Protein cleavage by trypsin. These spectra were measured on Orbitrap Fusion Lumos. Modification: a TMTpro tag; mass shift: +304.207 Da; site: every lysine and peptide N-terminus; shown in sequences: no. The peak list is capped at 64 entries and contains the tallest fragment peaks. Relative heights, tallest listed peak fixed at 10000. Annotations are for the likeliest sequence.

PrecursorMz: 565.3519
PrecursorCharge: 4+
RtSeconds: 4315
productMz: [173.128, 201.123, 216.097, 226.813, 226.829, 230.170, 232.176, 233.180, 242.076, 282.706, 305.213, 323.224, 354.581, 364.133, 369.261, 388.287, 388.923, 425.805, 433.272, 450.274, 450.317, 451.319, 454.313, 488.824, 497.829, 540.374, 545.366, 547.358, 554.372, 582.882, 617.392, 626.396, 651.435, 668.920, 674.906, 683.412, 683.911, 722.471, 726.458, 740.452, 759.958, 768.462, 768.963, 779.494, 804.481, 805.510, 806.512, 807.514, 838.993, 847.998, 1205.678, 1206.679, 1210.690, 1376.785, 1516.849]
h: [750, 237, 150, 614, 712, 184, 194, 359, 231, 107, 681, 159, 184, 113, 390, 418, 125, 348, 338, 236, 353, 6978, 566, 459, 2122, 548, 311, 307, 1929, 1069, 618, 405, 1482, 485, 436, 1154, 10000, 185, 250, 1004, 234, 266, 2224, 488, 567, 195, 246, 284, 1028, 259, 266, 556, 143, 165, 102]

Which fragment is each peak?
173.128 → int SI-CO
201.123 → int SI
216.097 → int GAS
282.706 → y2++
305.213 → intact tag
369.261 → b1++
425.805 → b2++
451.319 → y1
454.313 → b3++
488.824 → b4-H2O++
497.829 → b4++
545.366 → b5-H2O++
554.372 → b5++
582.882 → b6++
617.392 → b7-H2O++
626.396 → b7++
651.435 → y3
674.906 → b8-H2O++
683.911 → b8++
722.471 → y4
740.452 → b9++
759.958 → b10-H2O++
768.963 → b10++
779.494 → y5
804.481 → b11++
838.993 → b12-H2O++
847.998 → b12++

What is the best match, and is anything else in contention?
KLGSIGSDLGASIK (very high, 99%)

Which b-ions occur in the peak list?
b1, b2, b3, b4, b5, b6, b7, b8, b9, b10, b11 and b12.